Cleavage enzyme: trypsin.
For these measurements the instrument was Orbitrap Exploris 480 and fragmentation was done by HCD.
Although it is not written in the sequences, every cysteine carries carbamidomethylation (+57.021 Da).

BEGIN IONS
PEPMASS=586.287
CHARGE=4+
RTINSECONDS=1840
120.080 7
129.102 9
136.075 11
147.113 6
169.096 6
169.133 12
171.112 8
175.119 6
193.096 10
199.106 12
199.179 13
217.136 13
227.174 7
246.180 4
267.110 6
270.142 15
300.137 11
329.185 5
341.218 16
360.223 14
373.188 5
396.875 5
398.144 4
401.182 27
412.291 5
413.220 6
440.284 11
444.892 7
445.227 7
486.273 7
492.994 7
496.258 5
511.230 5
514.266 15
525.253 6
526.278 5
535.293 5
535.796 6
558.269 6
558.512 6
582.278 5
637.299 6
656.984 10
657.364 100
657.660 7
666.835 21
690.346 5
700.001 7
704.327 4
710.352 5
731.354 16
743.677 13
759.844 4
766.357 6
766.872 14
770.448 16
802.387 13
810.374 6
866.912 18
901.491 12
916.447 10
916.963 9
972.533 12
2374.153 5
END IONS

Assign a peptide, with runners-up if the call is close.
LMEHVEAAEGSHYRDELLSR
Assignment confidence: 0.99
Runners-up: nothing close

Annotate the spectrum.
136.075 (Y immonium) | 175.119 (y1) | 217.136 (a2) | 396.875 (y9(3+)) | 444.892 (y11(3+)) | 445.227 (y11(3+) M+1) | 492.994 (y17(4+)) | 511.230 (b4) | 525.253 (y18(4+)) | 526.278 (y8(2+)) | 656.984 (y17(3+)) | 666.835 (y11(2+)) | 700.001 (y18(3+)) | 731.354 (y12(2+)) | 743.677 (y19(3+)) | 766.872 (y13(2+)) | 802.387 (y14(2+)) | 810.374 (b7) | 866.912 (y15(2+)) | 916.447 (y16(2+))